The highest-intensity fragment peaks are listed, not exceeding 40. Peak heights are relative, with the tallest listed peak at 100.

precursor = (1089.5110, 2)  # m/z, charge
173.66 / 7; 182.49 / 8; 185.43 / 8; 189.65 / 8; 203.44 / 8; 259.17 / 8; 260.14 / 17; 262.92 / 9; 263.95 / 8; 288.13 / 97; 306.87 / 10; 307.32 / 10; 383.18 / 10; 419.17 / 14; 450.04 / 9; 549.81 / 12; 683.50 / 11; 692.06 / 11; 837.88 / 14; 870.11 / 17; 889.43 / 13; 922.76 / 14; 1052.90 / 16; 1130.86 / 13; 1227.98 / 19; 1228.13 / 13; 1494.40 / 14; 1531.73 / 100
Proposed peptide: TWMLDPSEVETIEEEELK - 60%; anything else - 40%
Observed mass: 2177.007 Da
Fragment annotation:
a_2: 260.14
b_2: 288.13
b_3: 419.17
y_13: 1531.73

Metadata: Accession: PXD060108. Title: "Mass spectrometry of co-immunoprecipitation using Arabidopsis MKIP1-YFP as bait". The sample was prepared from Arabidopsis thaliana. Recorded for this sample: strain: Col-0; extract: anti-YFP co-immunoprecipitate. Enzyme: trypsin. The mass spectrometer used for acquisition was Q Exactive. Fragment peaks have been charge-reduced to 1+ wherever their charge could be determined.